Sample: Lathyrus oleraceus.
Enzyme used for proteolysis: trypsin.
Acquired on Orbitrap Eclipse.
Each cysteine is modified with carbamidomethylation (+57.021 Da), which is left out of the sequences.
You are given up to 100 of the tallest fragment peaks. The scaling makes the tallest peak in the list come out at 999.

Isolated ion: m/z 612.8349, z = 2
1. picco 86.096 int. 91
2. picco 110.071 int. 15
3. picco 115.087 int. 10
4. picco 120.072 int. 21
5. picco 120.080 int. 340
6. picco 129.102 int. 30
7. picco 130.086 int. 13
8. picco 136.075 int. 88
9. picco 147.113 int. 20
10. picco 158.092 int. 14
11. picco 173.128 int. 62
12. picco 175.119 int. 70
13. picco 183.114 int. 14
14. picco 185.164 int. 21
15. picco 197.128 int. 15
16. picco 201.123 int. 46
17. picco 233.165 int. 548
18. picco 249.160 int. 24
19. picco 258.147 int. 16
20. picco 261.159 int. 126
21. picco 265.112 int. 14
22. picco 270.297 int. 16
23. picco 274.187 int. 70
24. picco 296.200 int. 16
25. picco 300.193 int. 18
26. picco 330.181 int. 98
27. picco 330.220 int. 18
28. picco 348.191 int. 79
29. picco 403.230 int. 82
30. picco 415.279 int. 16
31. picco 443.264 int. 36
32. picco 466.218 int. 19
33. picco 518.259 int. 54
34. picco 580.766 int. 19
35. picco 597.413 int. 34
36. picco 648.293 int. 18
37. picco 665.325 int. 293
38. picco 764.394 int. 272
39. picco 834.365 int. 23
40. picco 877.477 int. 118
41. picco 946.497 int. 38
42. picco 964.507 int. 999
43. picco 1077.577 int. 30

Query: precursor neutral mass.
M = (m/z − 1.00728) × 2 = 1223.655 Da.

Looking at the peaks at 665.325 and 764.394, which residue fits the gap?
Spacing 99.069 -> valine (V), residue mass 99.068.

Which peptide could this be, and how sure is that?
{"FISLVFDEVR": "99%"}

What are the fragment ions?
y1+ +R at 175.119 | y2+ +V at 274.187 | y3+ +E at 403.230 | y4+ +D at 518.259 | y5+ +F at 665.325 | y6+ +V at 764.394 | y7+ +L at 877.477 | y8+ +S at 964.507 | b2+ +FI at 261.159 | b3+ +S at 348.191 | y1-NH3+ at 158.092 | y5-NH3+ at 648.293 | y8-H2O+ at 946.497 | b3-H2O+ at 330.181 | b4-H2O+ at 443.264 | a2+ at 233.165 | int(IS-CO) at 173.128 | int(IS-H2O) at 183.114 | int(IS) at 201.123 | int(SLV) at 300.193 | immonium L/I at 86.096 | immonium F at 120.080

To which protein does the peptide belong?
Protein abci12 (KIW84_014985, A0A9D5H001, Pisum sativum), residues 306 to 315.